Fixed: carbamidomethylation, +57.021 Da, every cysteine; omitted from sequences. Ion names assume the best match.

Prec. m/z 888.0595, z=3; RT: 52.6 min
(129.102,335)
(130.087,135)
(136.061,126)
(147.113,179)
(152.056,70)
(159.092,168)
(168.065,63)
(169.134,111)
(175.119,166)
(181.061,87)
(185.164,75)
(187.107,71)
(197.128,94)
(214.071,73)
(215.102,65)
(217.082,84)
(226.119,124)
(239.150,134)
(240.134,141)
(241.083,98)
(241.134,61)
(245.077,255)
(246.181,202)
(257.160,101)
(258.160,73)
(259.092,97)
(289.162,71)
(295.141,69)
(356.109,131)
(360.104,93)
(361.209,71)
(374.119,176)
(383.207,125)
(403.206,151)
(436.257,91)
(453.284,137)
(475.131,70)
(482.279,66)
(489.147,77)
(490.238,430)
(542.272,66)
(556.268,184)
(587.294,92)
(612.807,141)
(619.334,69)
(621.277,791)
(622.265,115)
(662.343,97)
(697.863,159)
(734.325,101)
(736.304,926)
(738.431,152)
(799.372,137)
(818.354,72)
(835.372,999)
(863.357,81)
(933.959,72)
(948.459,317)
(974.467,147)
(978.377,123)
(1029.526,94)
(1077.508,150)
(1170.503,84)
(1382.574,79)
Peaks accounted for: y1 at 175.119, y2 at 289.162, y3 at 403.206, y4 at 490.238, y5 at 621.277, y6 at 736.304, y7 at 835.372, y8 at 948.459, y9 at 1077.508, b2 at 257.160, b4 at 453.284, b6 at 738.431, y7-NH3 at 818.354, b2-H2O at 239.150, b2-NH3 at 240.134, b4-NH3 at 436.257, b6-NH3 2+ at 361.209, internal PV-CO at 169.134, internal VD-CO at 187.107, internal PV at 197.128, internal VD at 215.102, internal DE-CO at 217.082, internal QP at 226.119, internal EE-H2O at 241.083, internal DE at 245.077, internal EE at 259.092, internal EDE-H2O at 356.109, internal DED at 360.104, internal EDE at 374.119, internal PVW at 383.207, internal DEDD at 475.131, internal PVWV at 482.279, internal EDDE at 489.147, imm(W) at 159.092
Peptide: KQPVWVDEDDEDEEIVDMSNNR
Confidence in the match: 0.99
Modifications: none | Formula: C110H168N30O45S | Theoretical neutral mass: 2661.1501 Da | Mass error: +2.5 ppm | Explained intensity: 67% | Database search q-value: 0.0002 | Protein match: U3 small nucleolar RNA-associated protein 18 homolog (Utp18, Q5SSI6) | Protein's organism: Mus musculus

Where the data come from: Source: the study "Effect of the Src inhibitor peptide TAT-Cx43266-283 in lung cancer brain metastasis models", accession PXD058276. This sample is of Mus musculus origin. Sample conditions: extract: phosphopeptides (titanium dioxide enrichment). The enzyme used for digestion was trypsin. The measurements were made on Q Exactive.